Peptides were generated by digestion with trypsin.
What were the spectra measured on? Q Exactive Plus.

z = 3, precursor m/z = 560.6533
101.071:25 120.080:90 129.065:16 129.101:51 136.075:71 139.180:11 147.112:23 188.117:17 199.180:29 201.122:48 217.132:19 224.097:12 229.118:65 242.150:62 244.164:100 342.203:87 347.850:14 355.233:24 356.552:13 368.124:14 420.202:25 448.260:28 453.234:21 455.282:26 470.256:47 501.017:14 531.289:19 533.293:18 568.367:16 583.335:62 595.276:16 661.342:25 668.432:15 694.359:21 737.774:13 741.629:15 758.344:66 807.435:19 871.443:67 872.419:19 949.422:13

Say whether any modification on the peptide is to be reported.
Yes. Modification entry: oxidation on M10.

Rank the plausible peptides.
{"IDLIQIIIYM(+15.99)GFPK": 0.99}

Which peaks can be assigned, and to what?
101.07	immonium Q
120.08	immonium F
129.10	y1-18
136.08	immonium Y
147.11	y1
201.12	a2
229.12	b2
242.15	internal IQ
244.16	y2
342.20	b3
355.23	internal LIQ
368.12	internal YM(+15.99)G
448.26	y4
455.28	b4
470.26	internal DLIQ
531.29	y5-64
583.34	b5
595.28	y5
758.34	y6
807.44	y7-64
871.44	y7

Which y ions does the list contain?
y1, y2, y4, y5, y6 and y7.

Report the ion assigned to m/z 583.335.
The ion at m/z 583.335 is b5, corresponding to the first 5 residues (IDLIQ), charge 1+.

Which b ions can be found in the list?
b2, b3, b4 and b5.